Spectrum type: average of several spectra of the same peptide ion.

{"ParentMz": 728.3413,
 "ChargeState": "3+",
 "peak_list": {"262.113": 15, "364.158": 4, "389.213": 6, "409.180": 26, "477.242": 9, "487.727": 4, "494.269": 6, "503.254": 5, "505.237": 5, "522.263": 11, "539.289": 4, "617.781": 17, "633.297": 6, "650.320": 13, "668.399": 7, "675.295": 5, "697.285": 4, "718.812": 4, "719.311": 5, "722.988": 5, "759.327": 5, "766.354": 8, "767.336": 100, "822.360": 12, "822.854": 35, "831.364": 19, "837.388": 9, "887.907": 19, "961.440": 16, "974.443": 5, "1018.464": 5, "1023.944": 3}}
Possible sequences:
- FNFLQPSDPYHAYYQHR 0.99
Mods: none | Formula: C103H135N27O27 | Theoretical neutral mass: 2182.0021 Da | Order not shown by the fragments: P9-Y10, Y13-R17
Ion assignments: 766.354: y5; 837.388: y6; 974.443: y7; 487.727: y7^2; 617.781: y9^2; 675.295: y10^2; 718.812: y11^2; 767.336: y12^2; 831.364: y13^2; 887.907: y14^2; 961.440: y15^2; 1018.464: y16^2; 262.113: b2; 409.180: b3; 522.263: b4; 650.320: b5; 822.360: y13-18^2; 822.854: y13-17^2; 505.237: b4-17; 633.297: b5-17; 494.269: a4; 389.213: internal FLQ; 503.254: internal NFLQ; 697.285: internal PSDPYH; 719.311: y11^2 13C

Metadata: In terms of species, the sample is from Zea mays. Fragment ions were generated by CID.